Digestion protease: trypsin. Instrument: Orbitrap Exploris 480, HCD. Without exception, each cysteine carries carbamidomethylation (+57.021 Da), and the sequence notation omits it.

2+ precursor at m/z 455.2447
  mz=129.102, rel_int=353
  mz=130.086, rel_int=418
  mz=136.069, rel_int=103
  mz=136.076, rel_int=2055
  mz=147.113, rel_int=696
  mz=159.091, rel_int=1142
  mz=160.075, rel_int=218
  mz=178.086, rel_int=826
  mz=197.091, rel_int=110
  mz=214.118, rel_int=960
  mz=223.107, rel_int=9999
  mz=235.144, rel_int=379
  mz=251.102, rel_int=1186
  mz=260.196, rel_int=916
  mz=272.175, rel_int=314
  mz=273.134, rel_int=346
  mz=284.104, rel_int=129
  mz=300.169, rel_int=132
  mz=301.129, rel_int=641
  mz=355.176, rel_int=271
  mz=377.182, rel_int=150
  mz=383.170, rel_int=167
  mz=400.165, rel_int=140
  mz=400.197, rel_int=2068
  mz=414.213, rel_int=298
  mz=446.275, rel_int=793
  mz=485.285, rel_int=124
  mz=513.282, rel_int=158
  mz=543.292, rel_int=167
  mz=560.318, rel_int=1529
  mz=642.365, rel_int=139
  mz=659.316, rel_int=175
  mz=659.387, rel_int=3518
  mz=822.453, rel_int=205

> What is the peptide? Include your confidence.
{"SYVNWIK": 0.99}

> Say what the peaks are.
223.107  a2
659.387  y5
400.197  int(VNW)
136.076  imm. Y
560.318  y4
251.102  b2
159.091  imm. W
214.118  int(VN)
260.196  y2
446.275  y3
147.113  y1
301.129  int(NW)
130.086  y1-NH3
129.102  y1-H2O
273.134  int(NW-CO)
272.175  int(WI-CO)
414.213  int(NWI)
822.453  y6
543.292  y4-NH3
513.282  int(VNWI)
377.182  int(YVN)
642.365  y5-NH3
300.169  int(WI)

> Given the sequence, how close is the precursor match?
With a calculated m/z of 455.2451, the error comes to -0.8 ppm.